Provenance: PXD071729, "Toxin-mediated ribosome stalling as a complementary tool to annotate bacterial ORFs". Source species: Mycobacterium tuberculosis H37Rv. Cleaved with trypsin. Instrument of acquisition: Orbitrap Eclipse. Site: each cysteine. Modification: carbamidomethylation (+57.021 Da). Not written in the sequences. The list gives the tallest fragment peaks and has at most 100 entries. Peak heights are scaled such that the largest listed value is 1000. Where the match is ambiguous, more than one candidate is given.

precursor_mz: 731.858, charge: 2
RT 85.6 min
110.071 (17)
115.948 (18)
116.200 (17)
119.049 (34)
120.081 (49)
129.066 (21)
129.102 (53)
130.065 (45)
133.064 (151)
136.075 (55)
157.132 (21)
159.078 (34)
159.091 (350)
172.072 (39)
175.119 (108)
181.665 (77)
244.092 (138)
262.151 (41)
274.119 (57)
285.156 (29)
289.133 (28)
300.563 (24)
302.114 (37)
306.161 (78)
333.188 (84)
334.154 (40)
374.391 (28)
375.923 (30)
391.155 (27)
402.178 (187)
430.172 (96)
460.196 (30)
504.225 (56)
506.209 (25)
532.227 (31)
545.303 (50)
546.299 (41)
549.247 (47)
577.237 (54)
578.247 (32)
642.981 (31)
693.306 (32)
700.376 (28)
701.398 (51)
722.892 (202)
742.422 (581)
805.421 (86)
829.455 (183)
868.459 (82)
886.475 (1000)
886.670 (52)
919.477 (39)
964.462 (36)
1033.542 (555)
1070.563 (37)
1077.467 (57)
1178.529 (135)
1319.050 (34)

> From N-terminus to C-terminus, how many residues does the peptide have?
14 residues long.

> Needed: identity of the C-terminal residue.
R, that is, arginine.

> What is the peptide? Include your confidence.
AGDWFGSPVNVASR (99%)

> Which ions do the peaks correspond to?
120.081 [imm. F], 129.066 [b2], 159.078 [int(AS)], 159.091 [imm. W], 175.119 [y1], 244.092 [b3], 262.151 [y2], 274.119 [int(DW-CO)], 285.156 [int(NVA)], 302.114 [int(DW)], 306.161 [int(WF-CO)], 333.188 [y3], 334.154 [int(WF)], 402.178 [a4], 430.172 [b4], 546.299 [y5], 549.247 [a5], 577.237 [b5], 742.422 [y7], 829.455 [y8], 868.459 [y9-H2O], 886.475 [y9], 1033.542 [y10]

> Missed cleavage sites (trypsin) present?
None were missed.